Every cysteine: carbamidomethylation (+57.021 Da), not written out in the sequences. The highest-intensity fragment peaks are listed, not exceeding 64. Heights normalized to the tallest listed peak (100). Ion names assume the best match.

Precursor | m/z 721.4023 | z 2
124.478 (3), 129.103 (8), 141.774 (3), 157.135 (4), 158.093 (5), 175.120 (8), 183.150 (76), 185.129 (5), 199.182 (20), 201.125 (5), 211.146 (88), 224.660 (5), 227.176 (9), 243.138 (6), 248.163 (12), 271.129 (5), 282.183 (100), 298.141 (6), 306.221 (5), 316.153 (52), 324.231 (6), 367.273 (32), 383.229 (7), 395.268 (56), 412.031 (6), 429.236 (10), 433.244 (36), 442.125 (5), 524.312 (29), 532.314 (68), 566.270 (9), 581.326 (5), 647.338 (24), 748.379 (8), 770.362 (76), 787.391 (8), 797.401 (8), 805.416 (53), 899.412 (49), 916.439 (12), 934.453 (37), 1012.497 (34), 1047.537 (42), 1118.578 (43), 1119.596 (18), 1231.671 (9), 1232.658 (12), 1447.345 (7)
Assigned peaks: y2 +TK (248.163), y4 +GQ (433.244), y5 +V (532.314), y6 +D (647.338), y7 +T (748.379), y8 +G (805.416), y9 +E (934.453), y10 +L (1047.537), y11 +A (1118.578), y12 +L (1231.671), b2 +IP (211.146), b3 +L (324.231), b4 +A (395.268), y1-H2O (129.103), y8-H2O (787.391), y9-H2O (916.439), b3-H2O (306.221), a2 (183.150), a4 (367.273), LA-CO internal (157.135), LA internal (185.129), LE internal (243.138), PLA internal (282.183), PLALE internal (524.312)
Proposed peptide: IPLALEGTDVGQTK
Estimated confidence: confident
Modified residues: none
Formula: C63H108N16O22
Calculated monoisotopic mass: 1440.7824 Da
Intensity explained: 68%
Cleavages seen: 10 of 13
Observed mass: 1440.790 Da
Order not shown by the fragments: I1-P2, G11-Q12, T13-K14
Looks chimeric with: SDLLLEGFNNYR (2+), giving y1 (175.120), b3 (316.153), b4 (429.236), y4 (566.270), y6 (770.362), y7 (899.412), y8 (1012.497)

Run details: The biological source of the sample is Homo sapiens. These are HCD spectra.